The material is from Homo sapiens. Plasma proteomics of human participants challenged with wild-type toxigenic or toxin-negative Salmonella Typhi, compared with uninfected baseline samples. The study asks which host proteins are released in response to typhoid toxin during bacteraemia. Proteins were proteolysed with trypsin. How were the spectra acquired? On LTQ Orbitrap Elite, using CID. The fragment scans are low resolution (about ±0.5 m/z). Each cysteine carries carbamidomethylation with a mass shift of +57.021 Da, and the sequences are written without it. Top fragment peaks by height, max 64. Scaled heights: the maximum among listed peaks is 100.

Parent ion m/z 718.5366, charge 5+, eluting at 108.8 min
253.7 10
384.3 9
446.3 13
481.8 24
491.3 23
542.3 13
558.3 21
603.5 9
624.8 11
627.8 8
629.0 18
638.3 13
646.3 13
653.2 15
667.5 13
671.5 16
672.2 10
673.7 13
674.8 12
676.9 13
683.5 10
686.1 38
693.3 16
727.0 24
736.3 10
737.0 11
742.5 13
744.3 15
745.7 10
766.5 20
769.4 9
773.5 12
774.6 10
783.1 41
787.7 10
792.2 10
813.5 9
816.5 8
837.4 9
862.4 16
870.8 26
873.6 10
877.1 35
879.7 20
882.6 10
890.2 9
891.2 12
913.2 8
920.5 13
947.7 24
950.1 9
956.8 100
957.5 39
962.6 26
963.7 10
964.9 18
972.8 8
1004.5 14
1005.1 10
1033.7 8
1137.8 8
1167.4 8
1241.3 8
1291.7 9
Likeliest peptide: CSGTEASVVAPPPVVLLPDVETPSEEDCMFGNGK
P(correct): 90%
Error: -0.1 ppm; From protein: Plasminogen (PLG, P00747); Residues: 454-487; Organism: Homo sapiens
Peak identities: {"y17(2+)": 956.8, "b16(2+)": 783.1, "y12(2+)": 686.1, "b10": 962.6, "b7": 693.3, "y6": 653.2, "b9": 891.2, "b10 M+1": 963.7, "y13(2+)": 736.3, "y7": 813.5}